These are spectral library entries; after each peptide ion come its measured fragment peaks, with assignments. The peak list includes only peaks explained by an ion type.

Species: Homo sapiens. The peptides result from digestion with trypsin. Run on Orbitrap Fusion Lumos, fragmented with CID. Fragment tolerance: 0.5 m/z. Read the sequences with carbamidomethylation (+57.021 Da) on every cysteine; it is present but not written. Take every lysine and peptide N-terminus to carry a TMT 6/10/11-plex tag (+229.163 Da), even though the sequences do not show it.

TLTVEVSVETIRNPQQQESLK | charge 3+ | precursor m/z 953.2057
<pre>
376.30 750 (y1)
444.35 281 (b2)
489.29 261 (y2)
545.42 356 (b3)
576.45 663 (y3)
577.27 276 (y3 isotope)
644.50 341 (b4)
728.88 415 (y10^2)
773.49 595 (b5)
836.64 913 (b13^2)
872.55 528 (b6)
993.91 502 (y15^2)
1040.69 312 (b8-H2O)
1185.44 389 (b19^2)
1186.52 999 (y8)
</pre>
Certainty: very high, 99%

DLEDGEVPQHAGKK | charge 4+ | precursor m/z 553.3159
<pre>
376.38 39 (y1)
396.01 146 (y3^2)
408.88 797 (y7^3)
431.62 270 (y4^2)
441.91 676 (y8^3)
500.16 435 (y5^2)
503.91 146 (y10^3)
587.40 34 (b3)
588.42 17 (b3 isotope)
612.77 999 (y7^2)
702.40 96 (b4)
703.40 44 (b4 isotope)
759.39 32 (b5)
888.47 300 (b6)
889.48 214 (b6 isotope)
987.56 159 (b7)
</pre>
Certainty: very high, 99%

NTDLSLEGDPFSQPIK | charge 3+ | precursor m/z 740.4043
<pre>
293.76 72 (y3^2)
376.35 105 (y1)
489.38 44 (y2)
523.47 254 (y7^2)
560.35 23 (b3)
586.47 999 (y3)
587.54 73 (y3 isotope)
609.52 41 (y9^2)
636.43 134 (b10^2)
673.56 107 (b4)
697.49 22 (y4-NH3)
710.01 253 (b11^2)
714.54 105 (y4)
715.56 17 (y4 isotope)
753.55 74 (b12^2)
760.50 53 (b5)
801.61 76 (y5)
802.60 17 (y5 isotope)
808.53 129 (b13-H2O^2)
817.53 90 (b13^2)
865.92 23 (b14^2)
873.55 123 (b6)
874.49 24 (b6 isotope)
922.58 54 (b15^2)
1002.63 148 (b7)
1003.54 25 (b7 isotope)
1045.75 62 (y7)
1059.58 32 (b8)
1156.65 28 (b9-H2O)
1174.66 567 (b9)
1175.64 70 (b9 isotope)
1418.76 44 (b11)
1505.80 23 (b12)
1633.84 60 (b13)
</pre>
Certainty: very high, 99%